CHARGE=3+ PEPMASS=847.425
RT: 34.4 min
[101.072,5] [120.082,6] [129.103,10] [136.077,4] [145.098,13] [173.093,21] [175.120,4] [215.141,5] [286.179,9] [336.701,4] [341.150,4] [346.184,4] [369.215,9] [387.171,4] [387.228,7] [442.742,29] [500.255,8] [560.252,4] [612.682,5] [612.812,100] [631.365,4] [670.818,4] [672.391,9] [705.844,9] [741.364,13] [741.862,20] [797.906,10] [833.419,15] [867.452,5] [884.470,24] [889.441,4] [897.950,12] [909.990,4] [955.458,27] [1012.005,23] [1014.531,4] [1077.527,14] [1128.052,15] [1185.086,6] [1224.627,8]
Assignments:
ion	m/z
y1+ +R	175.120
y5+	672.391
y5++	336.701
y7+ +PD	884.470
y7++	442.742
y8++ +D	500.255
y10+ +PQ	1224.627
y10++	612.812
y12++ +AD	705.844
y13++ +A	741.364
y14++ +I	797.906
y15++ +A	833.419
y16++ +E	897.950
y17++ +D	955.458
y18++ +L	1012.005
y19++ +M	1077.527
y20++ +T	1128.052
b2+ +TA	173.093
b3+ +L	286.179
b4+ +T	387.228
y7-NH3+	867.452
y16-NH3++	889.441
b4-H2O+	369.215
a2+	145.098
internal LT	215.141
internal DPQ	341.150
internal LTM	346.184
imm Q	101.072
y13++ isotope	741.862
Candidates, best first:
#1 TALTMLDEAIAADPQDPDLRNNR (prob. 0.99)
Mods: none | Elemental formula: C105H174N32O39S | Monoisotopic mass: 2539.2337 Da | Intensity explained: 89% | Backbone bonds with an ion: 15 of 22 | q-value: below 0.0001 | From protein: Uncharacterized protein (C3Y92_10175, A0A4V0YQV0) | Protein positions: 201-223 | Neutral mass: 2539.253 Da

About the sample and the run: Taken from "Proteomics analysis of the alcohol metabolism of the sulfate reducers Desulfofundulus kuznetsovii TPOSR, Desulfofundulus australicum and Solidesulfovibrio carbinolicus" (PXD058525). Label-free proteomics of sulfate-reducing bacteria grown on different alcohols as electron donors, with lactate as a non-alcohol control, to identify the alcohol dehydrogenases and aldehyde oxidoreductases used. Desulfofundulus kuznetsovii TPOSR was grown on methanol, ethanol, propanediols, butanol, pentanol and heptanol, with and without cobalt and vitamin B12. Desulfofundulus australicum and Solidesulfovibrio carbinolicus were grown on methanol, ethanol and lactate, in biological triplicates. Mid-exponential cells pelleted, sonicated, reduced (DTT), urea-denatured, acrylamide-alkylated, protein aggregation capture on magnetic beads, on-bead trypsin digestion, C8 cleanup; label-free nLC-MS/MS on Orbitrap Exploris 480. The sample: material: cells; genotype: wild type; treatment: electron donor: ethanol; dose: 20 mM; medium: sulfate basal medium with cobalt and vitamin B12; time: mid-exponential phase. The protein sample was treated with trypsin for digestion. MS/MS on Orbitrap Exploris 480, fragmentation by HCD.